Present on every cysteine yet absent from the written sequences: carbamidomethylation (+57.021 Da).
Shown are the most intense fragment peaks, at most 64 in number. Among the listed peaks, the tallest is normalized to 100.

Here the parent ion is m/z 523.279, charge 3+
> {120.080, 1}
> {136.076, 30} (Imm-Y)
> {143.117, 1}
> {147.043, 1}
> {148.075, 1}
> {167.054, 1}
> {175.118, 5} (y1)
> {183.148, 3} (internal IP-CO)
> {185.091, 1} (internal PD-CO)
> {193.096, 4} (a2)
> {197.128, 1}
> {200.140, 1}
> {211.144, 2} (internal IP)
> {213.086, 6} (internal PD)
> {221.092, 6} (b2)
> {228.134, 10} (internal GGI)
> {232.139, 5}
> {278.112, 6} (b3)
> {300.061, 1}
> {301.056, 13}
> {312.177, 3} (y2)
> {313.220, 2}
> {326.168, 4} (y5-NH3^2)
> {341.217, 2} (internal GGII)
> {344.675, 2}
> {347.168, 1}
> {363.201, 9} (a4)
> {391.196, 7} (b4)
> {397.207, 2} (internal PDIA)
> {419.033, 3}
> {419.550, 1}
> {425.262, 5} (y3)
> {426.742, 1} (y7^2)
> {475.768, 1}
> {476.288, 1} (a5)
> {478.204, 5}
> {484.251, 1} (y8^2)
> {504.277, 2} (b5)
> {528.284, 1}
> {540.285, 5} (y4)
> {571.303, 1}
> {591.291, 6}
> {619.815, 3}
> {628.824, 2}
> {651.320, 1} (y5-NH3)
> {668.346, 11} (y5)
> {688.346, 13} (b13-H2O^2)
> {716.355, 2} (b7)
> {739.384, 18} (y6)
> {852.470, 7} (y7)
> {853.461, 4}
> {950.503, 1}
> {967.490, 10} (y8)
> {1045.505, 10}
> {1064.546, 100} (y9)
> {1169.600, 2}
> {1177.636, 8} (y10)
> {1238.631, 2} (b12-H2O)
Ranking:
1. YGGIIPDIAQDLHR | secure, 99%
PTMs: none; Calculated mass: 1566.8154 Da; Bonds covered: 12 of 13; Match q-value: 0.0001; Taxon: Trichoplusia ni; Measured neutral mass: 1566.815 Da; Residues the ladder does not order: Y1-G2

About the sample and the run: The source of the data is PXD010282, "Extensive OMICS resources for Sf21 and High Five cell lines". Organisms in this study: Spodoptera frugiperda and Trichoplusia ni. Sample conditions: strain: High Five; material: cells; extract: tryptic peptides, high pH reversed-phase prefractionated; method: MaxQuant Andromeda peak list, HCD FTMS. Protease used: trypsin. These are deconvoluted peaks, so an ion of higher charge, the precursor included, can appear at its 1+ m/z.